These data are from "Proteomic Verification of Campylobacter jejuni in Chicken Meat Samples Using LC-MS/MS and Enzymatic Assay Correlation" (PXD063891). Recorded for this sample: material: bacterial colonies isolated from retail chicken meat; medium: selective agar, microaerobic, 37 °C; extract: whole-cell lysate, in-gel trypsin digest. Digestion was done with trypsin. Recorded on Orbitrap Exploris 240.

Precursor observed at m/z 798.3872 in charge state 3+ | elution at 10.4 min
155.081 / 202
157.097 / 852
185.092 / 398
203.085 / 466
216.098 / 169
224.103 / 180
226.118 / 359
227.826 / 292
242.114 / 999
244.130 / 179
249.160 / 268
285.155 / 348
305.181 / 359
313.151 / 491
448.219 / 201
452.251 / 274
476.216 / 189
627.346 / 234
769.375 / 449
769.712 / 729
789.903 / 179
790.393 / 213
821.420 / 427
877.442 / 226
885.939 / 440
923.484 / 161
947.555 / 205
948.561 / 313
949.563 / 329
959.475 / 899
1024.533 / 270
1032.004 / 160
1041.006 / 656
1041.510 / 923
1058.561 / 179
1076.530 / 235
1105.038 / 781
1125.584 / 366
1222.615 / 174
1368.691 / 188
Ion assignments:
m/z 305.18: y3
m/z 452.25: y4
m/z 923.48: y8
m/z 1024.53: y9
m/z 1125.58: y10
m/z 627.35: y11++
m/z 1368.69: y12
m/z 821.42: y15++
m/z 885.94: y16++
m/z 959.48: y17++
m/z 1041.01: y18++
m/z 1076.53: y19++
m/z 1105.04: y20++
m/z 769.38: y21+++
m/z 185.09: b2
m/z 242.11: b3
m/z 313.15: b4
m/z 476.22: b5
m/z 1032.00: y18-H2O++
m/z 224.10: b3-H2O
m/z 157.10: a2
m/z 285.16: a4
m/z 448.22: a5
m/z 155.08: int PG
m/z 226.12: int PGA
m/z 244.13: int DK
m/z 769.71: y21+++ isotope
m/z 1041.51: y18++ isotope
Possible sequences:
1. SPGAYFESSVDKTTDKDIFSAK, 99%
PTMs: none
Calculated mass: 2392.1434 Da
Error: -1.5 ppm
Order taken from the database: S8-V10, D15-I18, S20-K22